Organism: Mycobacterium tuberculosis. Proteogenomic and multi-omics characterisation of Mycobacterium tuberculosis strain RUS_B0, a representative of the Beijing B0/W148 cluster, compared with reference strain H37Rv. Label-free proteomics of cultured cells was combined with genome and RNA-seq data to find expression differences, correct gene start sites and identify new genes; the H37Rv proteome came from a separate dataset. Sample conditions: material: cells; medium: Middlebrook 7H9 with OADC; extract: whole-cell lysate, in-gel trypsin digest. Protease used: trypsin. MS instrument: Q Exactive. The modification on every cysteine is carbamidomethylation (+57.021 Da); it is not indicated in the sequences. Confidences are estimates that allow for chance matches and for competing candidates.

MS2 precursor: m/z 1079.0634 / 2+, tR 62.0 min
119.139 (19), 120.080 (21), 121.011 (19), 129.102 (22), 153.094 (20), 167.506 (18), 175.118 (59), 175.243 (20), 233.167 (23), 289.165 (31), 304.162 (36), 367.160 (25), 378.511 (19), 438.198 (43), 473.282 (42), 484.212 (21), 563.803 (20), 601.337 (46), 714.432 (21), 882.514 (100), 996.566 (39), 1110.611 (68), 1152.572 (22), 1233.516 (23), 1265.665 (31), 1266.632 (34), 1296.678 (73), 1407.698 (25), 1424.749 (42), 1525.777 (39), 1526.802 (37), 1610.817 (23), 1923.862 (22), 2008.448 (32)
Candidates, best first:
#1 IFNGSITQWNNPAIQALNR, probability 99%
Chemical formula: C96H149N29O28 | Calculated mass: 2156.1127 Da | Backbone bonds with an ion: 11 of 18 | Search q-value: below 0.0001 | From protein: Phosphate-binding protein PstS 3 (pstS3, P9WGT7) | Residues: 155-173 | Species: Mycobacterium tuberculosis
Marked peaks:
119.139 19 n/a
120.080 21 imm. F
121.011 19 n/a
129.102 22 n/a
153.094 20 n/a
167.506 18 n/a
175.118 59 y1
175.243 20 n/a
233.167 23 a2
289.165 31 y2
304.162 36 n/a
367.160 25 n/a
378.511 19 n/a
438.198 43 n/a
473.282 42 y4
484.212 21 n/a
563.803 20 n/a
601.337 46 y5
714.432 21 y6
882.514 100 y8
996.566 39 y9
1110.611 68 y10
1152.572 22 n/a
1233.516 23 n/a
1265.665 31 n/a
1266.632 34 n/a
1296.678 73 y11
1407.698 25 y12-NH3
1424.749 42 y12
1525.777 39 y13
1526.802 37 n/a
1610.817 23 n/a
1923.862 22 n/a
2008.448 32 n/a